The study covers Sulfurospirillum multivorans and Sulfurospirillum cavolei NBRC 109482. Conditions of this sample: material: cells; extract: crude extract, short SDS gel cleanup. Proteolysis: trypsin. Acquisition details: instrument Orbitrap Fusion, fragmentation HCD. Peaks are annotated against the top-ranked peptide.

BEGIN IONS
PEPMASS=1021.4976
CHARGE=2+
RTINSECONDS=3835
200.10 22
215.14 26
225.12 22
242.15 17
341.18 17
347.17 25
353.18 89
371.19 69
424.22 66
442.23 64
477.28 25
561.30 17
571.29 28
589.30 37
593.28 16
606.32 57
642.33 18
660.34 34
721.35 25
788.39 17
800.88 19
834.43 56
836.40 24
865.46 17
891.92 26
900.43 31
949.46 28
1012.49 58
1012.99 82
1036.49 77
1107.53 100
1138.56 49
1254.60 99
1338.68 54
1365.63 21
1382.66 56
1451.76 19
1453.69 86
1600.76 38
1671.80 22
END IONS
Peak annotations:
internal QA	200.10
a2	215.14
b2-H2O	225.12
internal LQ	242.15
internal QAF	347.17
b3-H2O	353.18
b3	371.19
b4-H2O	424.22
b4	442.23
y4	477.28
a5	561.30
b5-H2O	571.29
b5	589.30
y5	606.32
b6-H2O	642.33
b6	660.34
y6	721.35
b7	788.39
y14++	800.88
y7	834.43
y15++	836.40
y16-NH3++	891.92
y16++	900.43
y8	949.46
precursor-H2O++	1012.49
precursor-NH3++	1012.99
y9	1036.49
y10	1107.53
y11	1254.60
y12-NH3	1365.63
y12	1382.66
y13	1453.69
y14	1600.76
y15	1671.80
Leading candidate: ELQAFAQFASDLDESSRK
Est. probability: 99%
Modified residues: none | Precursor mass error: +2.6 ppm | Share of listed intensity explained: 90% | Measured neutral mass: 2040.981 Da | Residues the ladder does not order: E1-L2, S15-K18